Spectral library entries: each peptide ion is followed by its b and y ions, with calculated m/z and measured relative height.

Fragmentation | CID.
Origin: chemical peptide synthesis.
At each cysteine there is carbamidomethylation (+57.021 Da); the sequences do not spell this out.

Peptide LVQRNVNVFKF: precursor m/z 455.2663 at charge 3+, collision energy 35
166.086 | 60 "y1"
213.160 | 100 "b2"
306.185 | 10 "b5++"
327.684 | 10 "y5++"
341.218 | 110 "b3"
355.719 | 60 "b6++"
377.218 | 20 "y6++"
412.741 | 70 "b7++"
441.250 | 110 "y3"
462.275 | 20 "b8++"
512.290 | 30 "y8++"
535.809 | 20 "b9++"
540.318 | 70 "y4"
576.320 | 999 "y9++"
599.856 | 50 "b10++"
611.362 | 20 "b5"
625.854 | 80 "y10++"
654.361 | 110 "y5"
710.431 | 20 "b6"

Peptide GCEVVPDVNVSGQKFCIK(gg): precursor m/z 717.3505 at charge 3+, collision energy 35
218.059 | 20 "b2"
347.102 | 50 "b3"
446.170 | 70 "b4"
545.239 | 130 "b5"
681.339 | 10 "y4"
697.366 | 10 "y11++"
803.406 | 999 "y13++"
852.941 | 519 "y14++"
902.475 | 210 "y15++"
945.448 | 20 "b17++"
966.996 | 210 "y16++"

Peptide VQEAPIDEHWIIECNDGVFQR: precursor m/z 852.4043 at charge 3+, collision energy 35
303.178 | 20 "y2"
357.177 | 70 "b3"
418.206 | 20 "y7++"
428.214 | 100 "b4"
450.246 | 150 "y3"
498.222 | 30 "y8++"
510.243 | 10 "b9++"
549.314 | 20 "y4"
562.743 | 30 "y9++"
603.283 | 20 "b10++"
606.336 | 110 "y5"
619.285 | 40 "y10++"
638.351 | 50 "b6"
659.825 | 60 "b11++"
675.827 | 40 "y11++"
716.367 | 60 "b12++"
721.363 | 70 "y6"
753.378 | 80 "b7"
768.867 | 40 "y12++"
780.888 | 50 "b13++"
835.406 | 210 "y7"
837.396 | 60 "y13++"
901.918 | 10 "y14++"
917.925 | 30 "b15++"
959.431 | 80 "y15++"
975.439 | 60 "b16++"
995.436 | 150 "y8"
1003.949 | 60 "b17++"
1015.973 | 30 "y16++"
1019.479 | 10 "b9"
1053.484 | 130 "b18++"
1064.500 | 859 "y17++"
1100.018 | 210 "y18++"
1124.479 | 120 "y9"
1127.018 | 40 "b19++"
1164.539 | 999 "y19++"
1191.047 | 30 "b20++"
1205.559 | 30 "b10"
1237.563 | 80 "y10"
1318.643 | 60 "b11"
1350.647 | 20 "y11"
1431.727 | 30 "b12"

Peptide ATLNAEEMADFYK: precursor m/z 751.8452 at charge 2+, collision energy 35
310.176 | 179 "y2"
400.219 | 119 "b4"
452.199 | 45 "y7++"
457.245 | 239 "y3"
471.256 | 164 "b5"
516.721 | 30 "y8++"
552.239 | 30 "y9++"
572.271 | 552 "y4"
600.299 | 104 "b6"
609.261 | 60 "y10++"
643.309 | 403 "y5"
665.803 | 775 "y11++"
716.327 | 89 "y12++"
729.341 | 462 "b7"
774.349 | 447 "y6"
860.382 | 75 "b8"
903.392 | 611 "y7"
931.419 | 194 "b9"
1032.434 | 999 "y8"
1046.446 | 134 "b10"
1103.471 | 477 "y9"
1193.514 | 149 "b11"
1217.514 | 641 "y10"
1330.598 | 89 "y11"
1356.578 | 149 "b12"

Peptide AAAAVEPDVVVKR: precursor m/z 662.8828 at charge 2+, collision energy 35
214.119 | 70 "b3"
285.156 | 140 "b4"
303.214 | 20 "y2"
384.224 | 90 "b5"
402.282 | 30 "y3"
406.753 | 70 "y7++"
471.274 | 20 "y8++"
501.351 | 40 "y4"
513.267 | 110 "b6"
520.809 | 90 "y9++"
556.327 | 170 "y10++"
591.846 | 260 "y11++"
600.419 | 130 "y5"
627.364 | 50 "y12++"
715.446 | 20 "y6"
725.346 | 30 "b8"
812.499 | 999 "y7"
824.415 | 20 "b9"
923.483 | 50 "b10"
941.541 | 619 "y8"
1022.552 | 10 "b11"
1040.610 | 240 "y9"
1111.647 | 40 "y10"
1182.684 | 10 "y11"

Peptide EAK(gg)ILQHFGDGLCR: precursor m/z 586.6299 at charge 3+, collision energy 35
175.119 | 10 "y1"
201.087 | 20 "b2"
310.645 | 20 "y5++"
335.150 | 30 "y2"
339.155 | 20 "y6++"
399.229 | 20 "b6++"
412.690 | 90 "y7++"
443.225 | 290 "b3"
448.234 | 10 "y3"
481.219 | 420 "y8++"
505.255 | 220 "y4"
541.293 | 60 "b8++"
545.248 | 160 "y9++"
556.309 | 40 "b4"
569.804 | 200 "b9++"
601.790 | 999 "y10++"
620.282 | 110 "y5"
627.317 | 60 "b10++"
655.828 | 20 "b11++"
658.332 | 809 "y11++"
669.393 | 30 "b5"
677.304 | 300 "y6"
712.370 | 30 "b12++"
779.401 | 170 "y12++"
797.452 | 40 "b6"
814.920 | 120 "y13++"
824.372 | 210 "y7"
961.431 | 40 "y8"